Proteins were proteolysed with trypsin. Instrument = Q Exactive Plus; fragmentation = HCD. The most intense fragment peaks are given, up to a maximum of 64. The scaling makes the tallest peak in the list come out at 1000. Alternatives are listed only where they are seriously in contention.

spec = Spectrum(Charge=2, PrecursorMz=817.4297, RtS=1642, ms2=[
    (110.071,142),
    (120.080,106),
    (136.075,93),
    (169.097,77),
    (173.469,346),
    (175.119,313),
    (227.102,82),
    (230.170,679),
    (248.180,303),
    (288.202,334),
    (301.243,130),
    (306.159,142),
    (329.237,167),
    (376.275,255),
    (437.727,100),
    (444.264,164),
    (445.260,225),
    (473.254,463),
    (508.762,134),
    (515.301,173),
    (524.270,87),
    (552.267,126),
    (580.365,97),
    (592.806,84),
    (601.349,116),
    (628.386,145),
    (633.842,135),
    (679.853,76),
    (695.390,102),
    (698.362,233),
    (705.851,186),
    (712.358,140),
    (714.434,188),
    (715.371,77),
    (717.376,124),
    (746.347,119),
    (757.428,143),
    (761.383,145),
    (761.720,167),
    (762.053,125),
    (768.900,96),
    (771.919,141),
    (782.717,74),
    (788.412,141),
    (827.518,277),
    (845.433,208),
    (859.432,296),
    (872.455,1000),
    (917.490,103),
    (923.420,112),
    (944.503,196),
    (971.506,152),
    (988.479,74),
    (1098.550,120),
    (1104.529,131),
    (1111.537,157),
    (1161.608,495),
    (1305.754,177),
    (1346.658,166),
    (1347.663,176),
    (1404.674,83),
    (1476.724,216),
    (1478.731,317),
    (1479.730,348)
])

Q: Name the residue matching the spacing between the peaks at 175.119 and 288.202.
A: The gap comes to 113.083. The residue that fits is leucine or isoleucine (L/I), residue mass 113.084.

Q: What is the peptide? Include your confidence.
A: [+229.1629]-GGEPFAGVC[+57.0215]LEIR
P(correct): 99%

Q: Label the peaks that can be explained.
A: {"120.080": "imm F", "175.119": "y1", "230.170": "tag ion", "288.202": "y2", "445.260": "a3", "473.254": "b3", "524.270": "y9-NH3++", "717.376": "b5", "788.412": "b6", "845.433": "b7", "917.490": "y8", "944.503": "b8", "1104.529": "b9", "1161.608": "y10", "1346.658": "b11", "1347.663": "y12"}